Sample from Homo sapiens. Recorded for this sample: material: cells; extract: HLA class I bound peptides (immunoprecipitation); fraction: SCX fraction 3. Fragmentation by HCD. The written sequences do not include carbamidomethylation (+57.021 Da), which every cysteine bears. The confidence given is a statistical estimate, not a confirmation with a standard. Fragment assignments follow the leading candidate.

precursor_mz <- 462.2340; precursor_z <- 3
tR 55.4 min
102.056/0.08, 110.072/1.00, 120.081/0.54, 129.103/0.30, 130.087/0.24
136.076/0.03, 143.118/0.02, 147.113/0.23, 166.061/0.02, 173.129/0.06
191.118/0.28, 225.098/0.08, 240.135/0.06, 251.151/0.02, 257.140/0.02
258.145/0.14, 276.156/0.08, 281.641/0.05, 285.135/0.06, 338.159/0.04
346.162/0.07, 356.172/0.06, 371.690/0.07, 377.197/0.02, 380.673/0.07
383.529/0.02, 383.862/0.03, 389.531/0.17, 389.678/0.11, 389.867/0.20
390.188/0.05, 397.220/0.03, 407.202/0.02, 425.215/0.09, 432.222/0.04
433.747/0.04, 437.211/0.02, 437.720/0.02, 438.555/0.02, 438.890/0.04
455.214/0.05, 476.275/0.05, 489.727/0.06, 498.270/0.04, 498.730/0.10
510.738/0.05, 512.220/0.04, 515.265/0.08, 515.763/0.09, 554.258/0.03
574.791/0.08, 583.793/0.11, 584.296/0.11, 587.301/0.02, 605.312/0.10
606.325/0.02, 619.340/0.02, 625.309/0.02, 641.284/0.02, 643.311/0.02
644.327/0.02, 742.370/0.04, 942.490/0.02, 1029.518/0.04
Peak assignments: 102.056 [Imm-E] | 110.072 [Imm-H] | 120.081 [Imm-F] | 129.103 [y1-H2O+] | 130.087 [y1-NH3+] | 147.113 [y1+] | 191.118 [a2+] | 225.098 [HS internal] | 251.151 [LH internal] | 257.140 [FH-CO internal] | 258.145 [y2-H2O+] | 276.156 [y2+] | 285.135 [FH internal] | 338.159 [b3-H2O+] | 356.172 [b3+] | 371.690 [y6++] | 389.531 [y10+++] | 389.867 [y10+++ isotope] | 425.215 [HSSL internal] | 438.555 [y11+++] | 455.214 [b8++] | 476.275 [y4+] | 489.727 [b9-H2O++] | 498.730 [b9++] | 512.220 [b5-H2O+] | 515.265 [y9++] | 515.763 [y9++ isotope] | 574.791 [y10-H2O++] | 583.793 [y10++] | 584.296 [y10++ isotope] | 587.301 [y5-H2O+] | 605.312 [y5+] | 625.309 [b6-H2O+] | 643.311 [b6+] | 742.370 [y6+] | 942.490 [y8+] | 1029.518 [y9+]
Peptide matches: {"AFHSSLHESIQ(deam)K": "very high, 99%"}
Modifications: deamidation on Q11 | Precursor error: +1.4 ppm | Share of listed intensity explained: 83% | Bond coverage: 10 of 11 | Protein's organism: Homo sapiens